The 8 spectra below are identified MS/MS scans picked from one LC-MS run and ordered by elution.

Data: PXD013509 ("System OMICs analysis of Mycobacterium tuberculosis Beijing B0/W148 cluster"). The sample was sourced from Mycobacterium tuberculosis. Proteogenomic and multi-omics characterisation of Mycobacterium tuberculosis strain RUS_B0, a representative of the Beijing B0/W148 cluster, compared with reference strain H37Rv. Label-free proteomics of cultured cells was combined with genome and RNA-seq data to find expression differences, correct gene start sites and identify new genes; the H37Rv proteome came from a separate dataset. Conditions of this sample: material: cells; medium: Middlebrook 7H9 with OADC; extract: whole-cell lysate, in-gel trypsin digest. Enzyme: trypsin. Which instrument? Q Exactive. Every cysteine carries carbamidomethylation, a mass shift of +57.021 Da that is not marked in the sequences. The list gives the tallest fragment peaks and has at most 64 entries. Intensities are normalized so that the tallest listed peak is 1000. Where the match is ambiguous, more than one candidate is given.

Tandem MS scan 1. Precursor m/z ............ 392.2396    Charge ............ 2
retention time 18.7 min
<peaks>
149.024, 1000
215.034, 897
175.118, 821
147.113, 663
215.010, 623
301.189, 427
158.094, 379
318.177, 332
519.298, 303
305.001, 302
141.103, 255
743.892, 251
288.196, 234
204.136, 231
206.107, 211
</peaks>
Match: AQAVIPGK (prob. 90%)
Cleavages seen: 3 of 7
Source protein: Putative phosphoribosyl transferase Rv0571c (Rv0571c, P9WHK1)
Location: 395-402
Order taken from the database: A1-I5
Fragment matches:
<peaks>
149.024, 1000 "none"
215.034, 897 "none"
175.118, 821 "none"
147.113, 663 "y1"
215.010, 623 "none"
301.189, 427 "y3"
158.094, 379 "none"
318.177, 332 "none"
519.298, 303 "none"
305.001, 302 "none"
141.103, 255 "none"
743.892, 251 "none"
288.196, 234 "none"
204.136, 231 "y2"
206.107, 211 "none"
</peaks>

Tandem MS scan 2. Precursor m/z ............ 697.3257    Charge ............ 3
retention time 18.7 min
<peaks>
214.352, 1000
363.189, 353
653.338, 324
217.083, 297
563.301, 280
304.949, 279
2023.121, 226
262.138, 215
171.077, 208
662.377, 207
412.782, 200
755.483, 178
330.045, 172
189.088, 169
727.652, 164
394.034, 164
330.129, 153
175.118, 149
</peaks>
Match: TDGNQKPDGNSGEQVTVTDK (prob. 90%)
Cleavages seen: 5 of 19
Source protein: Protein GrpE (grpE, P9WMT5)
Location: 2-21
Order taken from the database: T1-D2, G3-Q14, T16-V17, D19-K20
Fragment matches:
<peaks>
214.352, 1000 "none"
363.189, 353 "y3"
653.338, 324 "none"
217.083, 297 "b2"
563.301, 280 "y5"
304.949, 279 "none"
2023.121, 226 "none"
262.138, 215 "y2"
171.077, 208 "none"
662.377, 207 "y6"
412.782, 200 "none"
755.483, 178 "none"
330.045, 172 "none"
189.088, 169 "a2"
727.652, 164 "none"
394.034, 164 "none"
330.129, 153 "none"
175.118, 149 "none"
</peaks>

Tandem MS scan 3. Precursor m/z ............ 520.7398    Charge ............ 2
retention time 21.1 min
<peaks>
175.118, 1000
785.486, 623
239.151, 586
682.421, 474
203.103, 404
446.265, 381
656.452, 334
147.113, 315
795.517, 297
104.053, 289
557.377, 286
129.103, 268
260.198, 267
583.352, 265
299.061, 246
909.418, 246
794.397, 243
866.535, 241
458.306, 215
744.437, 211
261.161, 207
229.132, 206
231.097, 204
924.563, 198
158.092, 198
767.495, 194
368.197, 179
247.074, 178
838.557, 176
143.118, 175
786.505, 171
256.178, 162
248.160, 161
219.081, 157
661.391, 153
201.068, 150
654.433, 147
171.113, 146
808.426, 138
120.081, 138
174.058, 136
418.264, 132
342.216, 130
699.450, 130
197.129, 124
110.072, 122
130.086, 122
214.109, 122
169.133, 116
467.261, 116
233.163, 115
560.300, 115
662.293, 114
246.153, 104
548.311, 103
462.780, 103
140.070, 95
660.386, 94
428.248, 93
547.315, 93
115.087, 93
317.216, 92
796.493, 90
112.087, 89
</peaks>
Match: MDSFNPTTK (prob. 99%)
Cleavages seen: 6 of 8
Source protein: Chaperone protein ClpB (clpB, P9WPD1)
Location: 1-9
Order taken from the database: S3-F4, P6-T7
Fragment matches:
<peaks>
175.118, 1000 "none"
785.486, 623 "none"
239.151, 586 "none"
682.421, 474 "none"
203.103, 404 "none"
446.265, 381 "y4"
656.452, 334 "none"
147.113, 315 "y1"
795.517, 297 "none"
104.053, 289 "imm. M"
557.377, 286 "none"
129.103, 268 "y1-18"
260.198, 267 "none"
583.352, 265 "none"
299.061, 246 "none"
909.418, 246 "y8"
794.397, 243 "y7"
866.535, 241 "none"
458.306, 215 "none"
744.437, 211 "none"
261.161, 207 "none"
229.132, 206 "none"
231.097, 204 "none"
924.563, 198 "none"
158.092, 198 "none"
767.495, 194 "none"
368.197, 179 "none"
247.074, 178 "b2"
838.557, 176 "none"
143.118, 175 "none"
786.505, 171 "none"
256.178, 162 "none"
248.160, 161 "y2"
219.081, 157 "a2"
661.391, 153 "none"
201.068, 150 "none"
654.433, 147 "none"
171.113, 146 "none"
808.426, 138 "none"
120.081, 138 "imm. F"
174.058, 136 "none"
418.264, 132 "none"
342.216, 130 "none"
699.450, 130 "none"
197.129, 124 "none"
110.072, 122 "none"
130.086, 122 "y1-17"
214.109, 122 "none"
169.133, 116 "none"
467.261, 116 "none"
233.163, 115 "none"
560.300, 115 "y5"
662.293, 114 "none"
246.153, 104 "none"
548.311, 103 "none"
462.780, 103 "none"
140.070, 95 "none"
660.386, 94 "none"
428.248, 93 "y4-18"
547.315, 93 "none"
115.087, 93 "none"
317.216, 92 "none"
796.493, 90 "none"
112.087, 89 "none"
</peaks>

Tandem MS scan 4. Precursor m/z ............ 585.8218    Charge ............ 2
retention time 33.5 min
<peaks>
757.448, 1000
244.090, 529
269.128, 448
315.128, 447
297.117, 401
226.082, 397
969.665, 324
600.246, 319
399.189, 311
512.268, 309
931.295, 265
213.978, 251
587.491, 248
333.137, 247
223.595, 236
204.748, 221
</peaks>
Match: ENAVPTAELVK (prob. 90%)
Cleavages seen: 3 of 10
Source protein: Threonine--tRNA ligase (thrS, P9WFT5)
Location: 677-687
Order taken from the database: E1-N2, P5-K11
Fragment matches:
<peaks>
757.448, 1000 "y7"
244.090, 529 "b2"
269.128, 448 "none"
315.128, 447 "b3"
297.117, 401 "b3-18"
226.082, 397 "b2-18"
969.665, 324 "none"
600.246, 319 "none"
399.189, 311 "internal PTAE"
512.268, 309 "internal PTAEL"
931.295, 265 "none"
213.978, 251 "none"
587.491, 248 "none"
333.137, 247 "none"
223.595, 236 "none"
204.748, 221 "none"
</peaks>

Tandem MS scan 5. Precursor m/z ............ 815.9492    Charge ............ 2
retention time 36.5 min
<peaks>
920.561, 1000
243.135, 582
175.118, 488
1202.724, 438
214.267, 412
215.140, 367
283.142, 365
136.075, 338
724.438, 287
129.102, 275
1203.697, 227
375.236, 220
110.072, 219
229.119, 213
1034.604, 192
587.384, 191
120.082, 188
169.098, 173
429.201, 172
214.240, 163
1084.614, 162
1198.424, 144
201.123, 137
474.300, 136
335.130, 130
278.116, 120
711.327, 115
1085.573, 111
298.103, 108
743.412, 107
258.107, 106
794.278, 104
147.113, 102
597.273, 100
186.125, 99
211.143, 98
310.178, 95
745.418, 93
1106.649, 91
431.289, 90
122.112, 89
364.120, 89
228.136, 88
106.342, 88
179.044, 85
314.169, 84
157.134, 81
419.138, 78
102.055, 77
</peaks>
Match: IEADPANPVHLVTVR (prob. 99%)
Cleavages seen: 9 of 14
Source protein: Sensory transduction protein RegX3 (regX3, P9WGL9)
Location: 205-219
Order taken from the database: I1-E2, D4-A6, P8-V9, T13-V14
Fragment matches:
<peaks>
920.561, 1000 "y8"
243.135, 582 "b2"
175.118, 488 "y1"
1202.724, 438 "none"
214.267, 412 "none"
215.140, 367 "a2"
283.142, 365 "none"
136.075, 338 "none"
724.438, 287 "y6"
129.102, 275 "none"
1203.697, 227 "none"
375.236, 220 "y3"
110.072, 219 "imm. H"
229.119, 213 "none"
1034.604, 192 "y9"
587.384, 191 "y5"
120.082, 188 "none"
169.098, 173 "internal PA"
429.201, 172 "none"
214.240, 163 "none"
1084.614, 162 "none"
1198.424, 144 "none"
201.123, 137 "internal VT"
474.300, 136 "y4"
335.130, 130 "none"
278.116, 120 "none"
711.327, 115 "b7"
1085.573, 111 "none"
298.103, 108 "none"
743.412, 107 "none"
258.107, 106 "none"
794.278, 104 "none"
147.113, 102 "none"
597.273, 100 "none"
186.125, 99 "none"
211.143, 98 "none"
310.178, 95 "none"
745.418, 93 "none"
1106.649, 91 "none"
431.289, 90 "none"
122.112, 89 "none"
364.120, 89 "none"
228.136, 88 "none"
106.342, 88 "none"
179.044, 85 "none"
314.169, 84 "b3"
157.134, 81 "none"
419.138, 78 "none"
102.055, 77 "imm. E"
</peaks>

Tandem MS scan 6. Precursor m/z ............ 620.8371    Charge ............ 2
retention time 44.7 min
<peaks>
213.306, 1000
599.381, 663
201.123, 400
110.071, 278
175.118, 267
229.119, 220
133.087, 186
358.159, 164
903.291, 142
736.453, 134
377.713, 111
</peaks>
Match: DIEFHPTILR (prob. 99%)
Cleavages seen: 5 of 9
Source protein: Putative L-lactate dehydrogenase (lldD, P9WND5)
Location: 75-84
Order taken from the database: D1-I2, P6-L9
Fragment matches:
<peaks>
213.306, 1000 "none"
599.381, 663 "y5"
201.123, 400 "a2"
110.071, 278 "imm. H"
175.118, 267 "y1"
229.119, 220 "b2"
133.087, 186 "none"
358.159, 164 "b3"
903.291, 142 "none"
736.453, 134 "y6"
377.713, 111 "none"
</peaks>

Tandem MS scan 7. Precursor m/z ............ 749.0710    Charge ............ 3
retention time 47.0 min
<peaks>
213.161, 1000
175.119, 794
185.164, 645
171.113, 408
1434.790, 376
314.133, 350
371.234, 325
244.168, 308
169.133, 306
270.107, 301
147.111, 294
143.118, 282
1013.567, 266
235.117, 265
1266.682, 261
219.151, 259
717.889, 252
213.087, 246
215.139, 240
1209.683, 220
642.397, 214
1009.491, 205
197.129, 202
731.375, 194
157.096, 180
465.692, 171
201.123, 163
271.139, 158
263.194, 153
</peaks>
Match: VLVGEPTDPAGPVAYHATVPVR (prob. 90%)
Cleavages seen: 8 of 21
Source protein: Pyrrolidone-carboxylate peptidase (pcp, P9WIJ5)
Location: 101-122
Order taken from the database: V1-L2, V3-D8, P9-A10, P12-V13, A14-H16, A17-V19, P20-V21
Fragment matches:
<peaks>
213.161, 1000 "b2"
175.119, 794 "y1"
185.164, 645 "a2"
171.113, 408 "internal VA"
1434.790, 376 "y14"
314.133, 350 "internal PTD"
371.234, 325 "y3"
244.168, 308 "none"
169.133, 306 "internal PV-28"
270.107, 301 "none"
147.111, 294 "none"
143.118, 282 "internal VA-28"
1013.567, 266 "y9"
235.117, 265 "none"
1266.682, 261 "y12"
219.151, 259 "none"
717.889, 252 "y14(2+)"
213.087, 246 "internal DP"
215.139, 240 "none"
1209.683, 220 "y11"
642.397, 214 "y6"
1009.491, 205 "none"
197.129, 202 "internal PV"
731.375, 194 "none"
157.096, 180 "none"
465.692, 171 "none"
201.123, 163 "internal TV"
271.139, 158 "none"
263.194, 153 "none"
</peaks>

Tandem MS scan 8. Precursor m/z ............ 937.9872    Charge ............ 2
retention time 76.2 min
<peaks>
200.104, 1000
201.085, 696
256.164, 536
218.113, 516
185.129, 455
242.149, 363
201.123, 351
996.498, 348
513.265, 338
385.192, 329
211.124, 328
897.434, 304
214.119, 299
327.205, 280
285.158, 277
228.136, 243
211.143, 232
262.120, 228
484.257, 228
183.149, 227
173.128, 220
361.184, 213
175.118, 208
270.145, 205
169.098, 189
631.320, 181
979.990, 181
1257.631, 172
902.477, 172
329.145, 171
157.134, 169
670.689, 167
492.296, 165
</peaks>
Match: LAAAADPMGVVFNLSSLQA (prob. 90%)
Cleavages seen: 8 of 18
Order taken from the database: L1-A2, A5-D6, P7-V10, F12-N13, L14-L17, Q18-A19
Fragment matches:
<peaks>
200.104, 1000 "y2-18"
201.085, 696 "y2-17"
256.164, 536 "b3"
218.113, 516 "y2"
185.129, 455 "b2"
242.149, 363 "none"
201.123, 351 "none"
996.498, 348 "b11"
513.265, 338 "b6"
385.192, 329 "internal PMGV"
211.124, 328 "none"
897.434, 304 "b10"
214.119, 299 "internal AAA"
327.205, 280 "b4"
285.158, 277 "none"
228.136, 243 "none"
211.143, 232 "none"
262.120, 228 "none"
484.257, 228 "internal PMGVV"
183.149, 227 "none"
173.128, 220 "none"
361.184, 213 "internal VFN"
175.118, 208 "none"
270.145, 205 "none"
169.098, 189 "none"
631.320, 181 "none"
979.990, 181 "none"
1257.631, 172 "b13"
902.477, 172 "none"
329.145, 171 "internal AAAD"
157.134, 169 "a2"
670.689, 167 "none"
492.296, 165 "none"
</peaks>